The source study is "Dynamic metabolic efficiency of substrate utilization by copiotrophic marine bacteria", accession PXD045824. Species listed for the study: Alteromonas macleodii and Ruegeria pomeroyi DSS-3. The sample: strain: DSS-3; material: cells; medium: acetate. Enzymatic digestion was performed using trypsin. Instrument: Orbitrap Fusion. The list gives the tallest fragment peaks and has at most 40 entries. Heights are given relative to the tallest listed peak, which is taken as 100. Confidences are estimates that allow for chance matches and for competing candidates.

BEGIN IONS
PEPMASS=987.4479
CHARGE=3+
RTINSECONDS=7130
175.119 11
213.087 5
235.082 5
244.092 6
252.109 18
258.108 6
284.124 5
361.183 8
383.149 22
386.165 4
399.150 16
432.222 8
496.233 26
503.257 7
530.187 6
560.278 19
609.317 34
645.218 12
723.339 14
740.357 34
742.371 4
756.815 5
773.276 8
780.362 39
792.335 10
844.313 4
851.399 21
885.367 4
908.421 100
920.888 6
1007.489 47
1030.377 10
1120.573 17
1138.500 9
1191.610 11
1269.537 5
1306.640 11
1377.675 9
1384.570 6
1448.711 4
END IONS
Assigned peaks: 175.119: y1+ | 361.183: y3+ | 432.222: y4+ | 503.257: y5+ | 560.278: y6+ | 723.339: y7+ | 780.362: y8+ | 851.399: y9+ | 908.421: y10+ | 1007.489: y11+ | 1120.573: y12+ | 1191.610: y13+ | 1306.640: y14+ | 1377.675: y15+ | 1448.711: y16+ | 252.109: b2+ | 383.149: b3+ | 496.233: b4+ | 609.317: b5+ | 740.357: b6+ | 1138.500: b10+ | 1269.537: b11+ | 1384.570: b12+ | 756.815: b13++ | 792.335: b14++ | 885.367: b16++ | 920.888: b17++ | 235.082: b2-NH3+ | 213.087: PD internal | 244.092: DQ internal | 258.108: AAD internal | 284.124: PDA internal | 386.165: DQAA internal | 399.150: PDAD internal | 530.187: PDADM internal | 645.218: PDADMD internal
Best match: NHMIIMPDADMDQAADALVGAGYGAAGER (prob. 0.99)
Formula: C123H194N36O43S3; Share of listed intensity explained: 95%; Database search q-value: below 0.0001; From protein: methylmalonate-semialdehyde dehydrogenase (CoA acylating) (mmsA, Q5LRC6); Location: 252-280